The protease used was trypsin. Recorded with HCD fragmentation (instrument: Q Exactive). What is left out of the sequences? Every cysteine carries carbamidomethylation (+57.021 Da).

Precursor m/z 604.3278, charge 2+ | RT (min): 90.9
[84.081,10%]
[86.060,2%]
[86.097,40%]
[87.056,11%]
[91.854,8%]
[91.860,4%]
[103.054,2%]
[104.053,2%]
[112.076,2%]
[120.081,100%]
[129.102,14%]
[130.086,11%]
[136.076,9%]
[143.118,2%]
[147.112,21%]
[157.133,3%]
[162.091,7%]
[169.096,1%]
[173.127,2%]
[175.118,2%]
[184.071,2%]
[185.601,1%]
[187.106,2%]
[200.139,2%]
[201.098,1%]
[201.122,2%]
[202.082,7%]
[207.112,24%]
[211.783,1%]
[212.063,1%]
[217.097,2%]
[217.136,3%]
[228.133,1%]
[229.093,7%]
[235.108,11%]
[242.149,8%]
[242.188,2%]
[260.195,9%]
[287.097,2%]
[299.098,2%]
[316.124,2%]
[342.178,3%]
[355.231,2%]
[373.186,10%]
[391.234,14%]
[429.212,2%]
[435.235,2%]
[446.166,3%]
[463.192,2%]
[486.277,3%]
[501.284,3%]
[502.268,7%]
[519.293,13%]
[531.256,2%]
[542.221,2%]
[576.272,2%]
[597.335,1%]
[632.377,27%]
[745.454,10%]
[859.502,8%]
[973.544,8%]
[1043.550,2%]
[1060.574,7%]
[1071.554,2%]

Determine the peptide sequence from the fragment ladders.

Neutral precursor mass: 1206.641 Da, from m/z 604.3278 at charge 2+.

Starting from water plus a proton (19.018), the y series reads from the C-terminus:
y1 147.112: +128.094 = K
y2 260.195: +113.083 = L/I
y3 391.234: +131.039 = M
y4 519.293: +128.059 = Q
y5 632.377: +113.084 = L/I
y6 745.454: +113.077 = L/I
y7 859.502: +114.048 = N
y8 973.544: +114.042 = N
y9 1060.574: +87.030 = S
Step from the last y ion to MH+: 147.07 = F

b ions in order from the N-terminus, measured from a proton (1.007):
b2 235.108: +234.101 = a gap (could be A + Y, or F + S, or H + P, in either order)
b4 463.192: +228.084 = a gap (could be M + P, or N + N, in either order)
b5 576.272: +113.080 = L/I

The matching peptide is FSNNILQMLK; 1206.643 Da is its calculated mass. The ladders do not distinguish L from I.

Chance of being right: 0.99
Ions assigned:
84.081: immonium K-NH3
86.097: immonium L/I
87.056: immonium N
104.053: immonium M
120.081: immonium F
129.102: y1-H2O
130.086: y1-NH3
147.112: y1
184.071: int(SN-H2O)
200.139: int(NI-CO)
201.098: int(NN-CO)
202.082: int(SN)
207.112: a2
217.097: b2-H2O
228.133: int(NI)
229.093: int(NN)
235.108: b2
242.149: int(LQ)
260.195: y2
316.124: int(SNN)
342.178: int(NNI)
355.231: int(ILQ)
373.186: int(LQM)
391.234: y3
446.166: b4-NH3
463.192: b4
501.284: y4-H2O
502.268: y4-NH3
519.293: y4
576.272: b5
632.377: y5
745.454: y6
859.502: y7
973.544: y8
1043.550: y9-NH3
1060.574: y9